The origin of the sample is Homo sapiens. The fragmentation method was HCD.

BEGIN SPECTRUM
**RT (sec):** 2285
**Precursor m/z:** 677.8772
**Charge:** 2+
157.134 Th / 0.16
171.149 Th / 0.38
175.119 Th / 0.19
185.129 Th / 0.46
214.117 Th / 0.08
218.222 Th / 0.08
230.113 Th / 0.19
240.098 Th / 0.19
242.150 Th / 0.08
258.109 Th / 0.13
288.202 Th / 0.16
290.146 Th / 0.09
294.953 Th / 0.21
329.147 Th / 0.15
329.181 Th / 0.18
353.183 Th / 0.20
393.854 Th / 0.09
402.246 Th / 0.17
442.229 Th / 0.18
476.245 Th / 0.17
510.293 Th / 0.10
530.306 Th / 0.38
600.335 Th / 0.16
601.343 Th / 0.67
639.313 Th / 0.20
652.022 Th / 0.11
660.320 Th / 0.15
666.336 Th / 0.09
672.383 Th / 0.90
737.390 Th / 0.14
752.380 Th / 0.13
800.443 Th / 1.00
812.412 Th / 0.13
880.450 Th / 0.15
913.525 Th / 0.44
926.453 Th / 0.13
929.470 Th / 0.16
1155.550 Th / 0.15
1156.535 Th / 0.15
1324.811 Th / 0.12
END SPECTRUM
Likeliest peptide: LAEQLQAAQNLR - 99%
Modifications: none | Mass error: +2.5 ppm | Matched intensity: 62% | Protein's organism: Homo sapiens | Measured neutral mass: 1353.740 Da | Order taken from the database: L1-A2, E3-Q4
Labelled peaks:
175.119 y1
288.202 y2
402.246 y3
530.306 y4
601.343 y5
672.383 y6
800.443 y7
913.525 y8
185.129 b2
442.229 b4
737.390 b7-NH3
157.134 a2
230.113 internal EQ-CO
240.098 internal EQ-H2O
242.150 internal QL
258.109 internal EQ
329.147 internal AEQ